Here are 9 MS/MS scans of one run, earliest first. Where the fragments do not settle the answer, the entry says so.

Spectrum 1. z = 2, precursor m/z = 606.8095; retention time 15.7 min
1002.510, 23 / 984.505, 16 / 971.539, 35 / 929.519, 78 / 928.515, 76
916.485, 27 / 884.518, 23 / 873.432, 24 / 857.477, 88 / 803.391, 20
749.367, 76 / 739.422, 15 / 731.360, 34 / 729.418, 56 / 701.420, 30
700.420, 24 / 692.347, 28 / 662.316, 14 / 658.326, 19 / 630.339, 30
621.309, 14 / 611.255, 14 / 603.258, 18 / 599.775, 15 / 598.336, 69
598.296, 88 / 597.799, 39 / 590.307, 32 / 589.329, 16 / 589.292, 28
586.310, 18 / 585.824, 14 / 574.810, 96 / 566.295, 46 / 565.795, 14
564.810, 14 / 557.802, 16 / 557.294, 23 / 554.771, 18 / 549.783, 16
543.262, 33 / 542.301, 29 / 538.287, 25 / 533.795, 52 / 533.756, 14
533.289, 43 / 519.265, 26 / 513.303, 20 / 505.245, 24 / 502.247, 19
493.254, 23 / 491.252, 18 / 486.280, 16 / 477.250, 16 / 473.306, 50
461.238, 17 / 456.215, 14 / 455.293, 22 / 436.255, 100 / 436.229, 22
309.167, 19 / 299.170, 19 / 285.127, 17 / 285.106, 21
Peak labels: 574.810 precursor-CH4SO 2+; 857.477 y7; 598.296 precursor-NH3 2+; 929.519 y8 isotope; 928.515 y8; 729.418 y6; 533.795 y9 2+ isotope; 533.289 y9 2+; 597.799 precursor-H2O 2+; 519.265 b5-CH4SO; 436.229 int. HAQV; 299.170 int. AQV
ID: M(+15.99)HAQVENVLR
How sure: good, 90%

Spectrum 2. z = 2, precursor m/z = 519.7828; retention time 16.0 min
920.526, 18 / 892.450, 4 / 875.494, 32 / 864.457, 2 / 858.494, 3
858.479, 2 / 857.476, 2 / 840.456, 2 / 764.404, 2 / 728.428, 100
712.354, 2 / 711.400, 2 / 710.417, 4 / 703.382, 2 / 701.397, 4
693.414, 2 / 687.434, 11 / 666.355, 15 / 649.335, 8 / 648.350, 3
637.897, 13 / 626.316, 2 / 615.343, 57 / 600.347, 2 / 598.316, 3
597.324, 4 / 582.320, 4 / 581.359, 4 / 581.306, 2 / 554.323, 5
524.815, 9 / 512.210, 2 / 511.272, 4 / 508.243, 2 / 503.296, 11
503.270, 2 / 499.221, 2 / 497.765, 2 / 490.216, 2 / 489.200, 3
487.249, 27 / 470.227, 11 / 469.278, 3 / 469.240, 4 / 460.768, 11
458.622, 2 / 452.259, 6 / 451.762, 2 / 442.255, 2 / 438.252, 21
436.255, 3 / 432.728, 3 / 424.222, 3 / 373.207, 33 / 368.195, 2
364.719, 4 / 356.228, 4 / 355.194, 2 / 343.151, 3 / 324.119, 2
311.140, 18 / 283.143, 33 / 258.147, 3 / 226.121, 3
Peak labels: 728.428 y6; 615.343 y5; 373.207 y3; 283.143 a2; 875.494 y7; 487.249 y4; 438.252 y7 2+; 311.140 b2; 666.355 b5; 470.227 y4-NH3; 503.296 int. FIKN; 649.335 b5-NH3; 356.228 int. IKN; 892.450 b7; 469.240 y4-H2O; 511.272 precursor-NH3 2+; 710.417 y6-H2O; 364.719 y6 2+; 424.222 b3; 648.350 b5-H2O; 258.147 y2-H2O; 598.316 y5-NH3; 858.479 y7-NH3; 857.476 y7-H2O; 864.457 a7; 355.194 y3-H2O; 711.400 y6-NH3
ID: YFIKNPEK
How sure: firm, 99%

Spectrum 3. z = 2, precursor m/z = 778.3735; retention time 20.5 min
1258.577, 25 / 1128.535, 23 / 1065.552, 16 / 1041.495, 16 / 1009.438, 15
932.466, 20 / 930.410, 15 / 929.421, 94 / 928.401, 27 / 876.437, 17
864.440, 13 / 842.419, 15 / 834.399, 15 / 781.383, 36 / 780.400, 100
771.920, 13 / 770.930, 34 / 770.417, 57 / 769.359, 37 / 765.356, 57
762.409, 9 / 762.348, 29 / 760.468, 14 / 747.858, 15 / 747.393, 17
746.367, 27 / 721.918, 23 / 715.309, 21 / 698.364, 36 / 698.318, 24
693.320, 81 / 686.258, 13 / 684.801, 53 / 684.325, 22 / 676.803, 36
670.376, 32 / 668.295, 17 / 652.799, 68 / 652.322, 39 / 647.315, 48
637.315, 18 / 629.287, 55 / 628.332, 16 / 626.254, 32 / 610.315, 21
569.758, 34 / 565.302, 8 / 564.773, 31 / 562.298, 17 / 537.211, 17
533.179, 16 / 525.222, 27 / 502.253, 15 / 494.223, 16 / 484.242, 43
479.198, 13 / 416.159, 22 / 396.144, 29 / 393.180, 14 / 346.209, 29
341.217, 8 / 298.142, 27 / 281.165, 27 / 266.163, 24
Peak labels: 693.320 y11 2+; 765.356 y6; 629.287 y10 2+; 684.801 y11-NH3 2+; 769.359 precursor-H2O 2+; 564.773 y9 2+; 281.165 b3-H2O; 1128.535 y9; 684.325 y11-H2O 2+; 610.315 b6-H2O; 628.332 b6; 1041.495 y8
ID: GLQESLYEEM(+15.99)KGR
How sure: firm, 99%

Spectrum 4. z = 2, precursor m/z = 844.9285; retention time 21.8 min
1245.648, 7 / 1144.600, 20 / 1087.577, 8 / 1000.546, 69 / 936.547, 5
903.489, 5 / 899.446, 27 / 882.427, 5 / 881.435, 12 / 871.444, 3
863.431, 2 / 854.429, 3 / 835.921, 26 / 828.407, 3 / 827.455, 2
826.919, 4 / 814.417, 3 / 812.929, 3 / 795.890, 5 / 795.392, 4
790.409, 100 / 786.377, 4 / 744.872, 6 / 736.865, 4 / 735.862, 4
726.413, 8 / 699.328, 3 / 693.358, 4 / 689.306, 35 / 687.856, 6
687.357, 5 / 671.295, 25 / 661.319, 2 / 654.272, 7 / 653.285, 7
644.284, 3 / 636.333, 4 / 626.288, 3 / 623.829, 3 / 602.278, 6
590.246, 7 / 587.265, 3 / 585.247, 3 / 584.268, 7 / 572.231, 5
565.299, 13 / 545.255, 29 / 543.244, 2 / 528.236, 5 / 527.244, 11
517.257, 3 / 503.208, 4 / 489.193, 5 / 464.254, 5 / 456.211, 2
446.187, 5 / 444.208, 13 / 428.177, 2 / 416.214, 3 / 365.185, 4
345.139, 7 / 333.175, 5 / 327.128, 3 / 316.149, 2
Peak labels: 790.409 y8; 1000.546 y10; 689.306 b7; 545.255 b5; 899.446 b9; 835.921 precursor-H2O 2+; 671.295 b7-H2O; 1144.600 y12; 444.208 b4; 565.299 y5; 881.435 b9-H2O; 527.244 b5-H2O; 1087.577 y11; 726.413 y8-CH4SO; 345.139 int. TDQ; 1245.648 y13; 584.268 b6-H2O; 687.856 y14 2+ isotope; 602.278 b6; 744.872 y15 2+; 528.236 b5-NH3; 687.357 y14 2+; 882.427 b9-NH3; 936.547 y10-CH4SO; 464.254 y4; 446.187 int. TDQT; 795.890 y16 2+ isotope; 903.489 y9; 365.185 y3; 693.358 y7; 636.333 y6; 735.862 y15-H2O 2+; 795.392 y16 2+; 416.214 a4; 327.128 int. TDQ-H2O; 871.444 a9; 812.929 precursor-CH4SO 2+; 585.247 b6-NH3; 517.257 a5; 316.149 b3
ID: VTDQTGSPLPGATVM(+15.99)AK
How sure: firm, 99%

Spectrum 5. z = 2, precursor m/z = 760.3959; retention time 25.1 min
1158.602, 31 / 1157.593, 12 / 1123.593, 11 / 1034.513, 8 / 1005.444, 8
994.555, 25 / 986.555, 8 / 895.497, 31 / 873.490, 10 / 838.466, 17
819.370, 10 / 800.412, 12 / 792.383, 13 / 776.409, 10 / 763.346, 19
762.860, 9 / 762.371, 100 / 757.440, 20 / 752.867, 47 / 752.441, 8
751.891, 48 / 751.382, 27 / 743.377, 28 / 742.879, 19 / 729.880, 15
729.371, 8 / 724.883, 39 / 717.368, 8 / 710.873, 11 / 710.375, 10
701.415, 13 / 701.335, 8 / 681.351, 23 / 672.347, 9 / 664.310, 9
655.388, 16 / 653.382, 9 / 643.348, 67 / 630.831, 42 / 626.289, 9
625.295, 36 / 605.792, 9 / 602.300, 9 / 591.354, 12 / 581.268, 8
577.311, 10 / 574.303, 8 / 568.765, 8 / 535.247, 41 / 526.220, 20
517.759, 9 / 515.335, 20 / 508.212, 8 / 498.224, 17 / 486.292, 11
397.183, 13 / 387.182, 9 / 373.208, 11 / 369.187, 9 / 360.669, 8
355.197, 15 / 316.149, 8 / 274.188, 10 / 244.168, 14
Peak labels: 751.891 precursor-NH3 2+; 630.831 y10 2+; 625.295 b6; 895.497 y7; 751.382 precursor-H2O 2+; 994.555 y8; 681.351 y11 2+; 515.335 y4; 526.220 b5; 838.466 y6; 397.183 b4; 701.415 y5; 1123.593 y9; 819.370 b8; 664.310 b7-H2O; 369.187 a4; 672.347 y11-H2O 2+; 508.212 b5-H2O; 1005.444 b9
ID: TGTHEVGHWLNLR
How sure: good, 90%

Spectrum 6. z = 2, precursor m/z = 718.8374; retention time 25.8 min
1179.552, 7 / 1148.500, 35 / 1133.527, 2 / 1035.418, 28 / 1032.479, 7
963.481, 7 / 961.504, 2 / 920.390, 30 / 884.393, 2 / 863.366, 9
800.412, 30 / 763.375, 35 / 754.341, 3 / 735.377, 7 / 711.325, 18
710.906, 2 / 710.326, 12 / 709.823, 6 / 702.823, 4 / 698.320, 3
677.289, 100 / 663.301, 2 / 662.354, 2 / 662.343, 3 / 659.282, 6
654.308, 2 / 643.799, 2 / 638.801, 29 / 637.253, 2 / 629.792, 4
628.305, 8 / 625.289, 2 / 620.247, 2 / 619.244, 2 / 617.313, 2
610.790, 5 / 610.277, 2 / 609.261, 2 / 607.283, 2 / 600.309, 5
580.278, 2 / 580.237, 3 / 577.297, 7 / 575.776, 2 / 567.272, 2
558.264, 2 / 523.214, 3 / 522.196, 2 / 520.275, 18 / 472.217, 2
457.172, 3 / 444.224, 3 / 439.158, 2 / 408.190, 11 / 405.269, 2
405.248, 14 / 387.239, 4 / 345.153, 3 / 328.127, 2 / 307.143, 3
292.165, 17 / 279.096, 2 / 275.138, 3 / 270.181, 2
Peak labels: 800.412 y7; 710.326 precursor-NH3 2+; 1179.552 y10; 963.481 y8; 709.823 precursor-H2O 2+; 345.153 b3; 637.253 b5; 619.244 b5-H2O; 609.261 a5
ID: WASEYPDNVEVK
How sure: good, 90%

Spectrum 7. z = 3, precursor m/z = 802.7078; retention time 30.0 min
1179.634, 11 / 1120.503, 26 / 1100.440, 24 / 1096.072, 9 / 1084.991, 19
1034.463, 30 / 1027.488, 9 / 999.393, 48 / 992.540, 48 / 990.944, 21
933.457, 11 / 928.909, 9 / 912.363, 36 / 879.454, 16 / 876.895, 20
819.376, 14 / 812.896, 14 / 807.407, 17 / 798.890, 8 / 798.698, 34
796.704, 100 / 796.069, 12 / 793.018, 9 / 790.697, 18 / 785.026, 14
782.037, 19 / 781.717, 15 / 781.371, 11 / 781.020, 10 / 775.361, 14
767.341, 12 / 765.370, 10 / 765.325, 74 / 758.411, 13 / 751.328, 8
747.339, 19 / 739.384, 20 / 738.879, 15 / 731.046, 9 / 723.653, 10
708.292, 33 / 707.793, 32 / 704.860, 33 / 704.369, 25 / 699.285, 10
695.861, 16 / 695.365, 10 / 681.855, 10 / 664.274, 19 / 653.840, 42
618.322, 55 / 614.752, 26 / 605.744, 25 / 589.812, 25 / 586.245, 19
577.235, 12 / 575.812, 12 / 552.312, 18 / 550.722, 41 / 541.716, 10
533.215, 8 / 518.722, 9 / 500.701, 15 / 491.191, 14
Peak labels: 796.704 precursor-H2O 3+; 765.325 y7; 618.322 b11 2+; 992.540 b9; 999.393 y9; 653.840 b12 2+; 550.722 y10 2+; 912.363 y8; 708.292 y13 2+ isotope; 707.793 y13 2+; 614.752 y12 2+; 589.812 b10 2+; 704.369 b13 2+; 605.744 y12-H2O 2+; 1100.440 y10; 739.384 b14-H2O 2+ isotope; 586.245 y11 2+; 664.274 y6; 552.312 b5; 879.454 b8; 695.861 b13-H2O 2+ isotope; 738.879 b14-H2O 2+; 491.191 y9-H2O 2+; 577.235 y11-H2O 2+; 781.371 precursor-CH4SO 3+; 699.285 y13-NH3 2+; 541.716 y10-H2O 2+; 695.365 b13-H2O 2+; 518.722 y10-CH4SO 2+
ID: VTITHPETLWGATSM(+15.99)TDEDASK
How sure: good, 90%

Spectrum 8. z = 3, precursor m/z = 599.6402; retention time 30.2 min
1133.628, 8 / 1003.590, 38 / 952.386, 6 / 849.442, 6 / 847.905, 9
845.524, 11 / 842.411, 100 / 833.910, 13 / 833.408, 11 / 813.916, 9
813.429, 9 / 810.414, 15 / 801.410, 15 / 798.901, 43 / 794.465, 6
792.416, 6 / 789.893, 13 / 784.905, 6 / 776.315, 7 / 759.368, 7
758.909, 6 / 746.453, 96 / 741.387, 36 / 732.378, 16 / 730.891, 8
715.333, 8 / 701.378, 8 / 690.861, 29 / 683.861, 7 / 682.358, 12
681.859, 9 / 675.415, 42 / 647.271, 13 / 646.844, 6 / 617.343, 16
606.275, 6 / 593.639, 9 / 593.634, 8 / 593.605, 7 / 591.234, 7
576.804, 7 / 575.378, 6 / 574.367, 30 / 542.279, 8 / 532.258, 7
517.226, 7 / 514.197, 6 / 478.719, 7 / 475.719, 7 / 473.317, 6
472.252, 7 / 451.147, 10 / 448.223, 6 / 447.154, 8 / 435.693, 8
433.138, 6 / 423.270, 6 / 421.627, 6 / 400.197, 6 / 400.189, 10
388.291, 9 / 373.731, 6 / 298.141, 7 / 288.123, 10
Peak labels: 842.411 y15 2+; 746.453 y6; 798.901 y14 2+; 675.415 y5; 1003.590 y9; 741.387 y13 2+; 574.367 y4; 690.861 y12 2+; 617.343 y11 2+; 732.378 y13-H2O 2+; 810.414 y15-CH4SO 2+; 833.910 y15-NH3 2+; 789.893 y14-H2O 2+; 647.271 b6-H2O; 682.358 y12-NH3 2+; 845.524 y7; 833.408 y15-H2O 2+; 451.147 int. SDTM(+15.99); 593.639 precursor-H2O 3+; 681.859 y12-H2O 2+; 388.291 y3; 776.315 b7-H2O; 298.141 b3-H2O; 472.252 int. ATWL; 373.731 y6 2+; 952.386 b9; 423.270 y7 2+
ID: LSDTM(+15.99)TEGTVATWLKK
How sure: firm, 99%

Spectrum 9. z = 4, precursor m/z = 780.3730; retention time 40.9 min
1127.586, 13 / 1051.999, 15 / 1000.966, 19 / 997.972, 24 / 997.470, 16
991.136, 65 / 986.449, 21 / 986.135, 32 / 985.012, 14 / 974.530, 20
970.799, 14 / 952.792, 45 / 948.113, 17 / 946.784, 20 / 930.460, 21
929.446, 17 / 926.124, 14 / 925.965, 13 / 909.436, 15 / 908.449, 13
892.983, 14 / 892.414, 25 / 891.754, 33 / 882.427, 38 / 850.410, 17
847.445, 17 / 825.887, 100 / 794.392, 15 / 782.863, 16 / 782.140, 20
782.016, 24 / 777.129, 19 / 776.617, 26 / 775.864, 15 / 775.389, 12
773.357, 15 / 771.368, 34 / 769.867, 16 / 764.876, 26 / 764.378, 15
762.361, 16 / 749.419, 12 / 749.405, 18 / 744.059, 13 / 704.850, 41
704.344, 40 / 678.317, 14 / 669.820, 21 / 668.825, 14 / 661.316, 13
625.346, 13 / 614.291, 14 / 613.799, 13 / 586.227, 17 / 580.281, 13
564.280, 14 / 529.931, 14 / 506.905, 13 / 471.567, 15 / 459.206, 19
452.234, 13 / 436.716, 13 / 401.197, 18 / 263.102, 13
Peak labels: 825.887 y14 2+; 991.136 y25 3+; 952.792 y24 3+; 704.850 y12 2+ isotope; 704.344 y12 2+; 882.427 y15 2+; 997.972 y17 2+ isotope; 459.206 int. DTEI; 847.445 b7; 997.470 y17 2+; 782.863 b13-H2O 2+; 775.864 precursor-H2O 4+; 668.825 y11 2+; 678.317 b11 2+; 263.102 b2; 613.799 b10 2+
ID: FDAIRPFYDTEINEALHDVVNHPM(+15.99)MK
How sure: tentative, 50%
Could also be: FDAIRPFYDTEINEALHDVVNHPMM(+15.99)K, tentative, 40%

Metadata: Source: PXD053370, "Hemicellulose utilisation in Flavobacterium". Taxon: Flavobacterium sp. F52. Cultures harvested at mid-late growth, lysed by boiling in LDS buffer, single SDS-PAGE gel band excised, reduced/alkylated, trypsin digested; nanoLC-ESI-MS/MS on Orbitrap Fusion, 60 min gradient, 25 cm column; MaxQuant LFQ. Sample details: strain: DSM2064 (UW101); material: whole cells; medium: minimal A medium with glucose. Peptides were generated by digestion with trypsin. For these measurements the instrument was Orbitrap Fusion.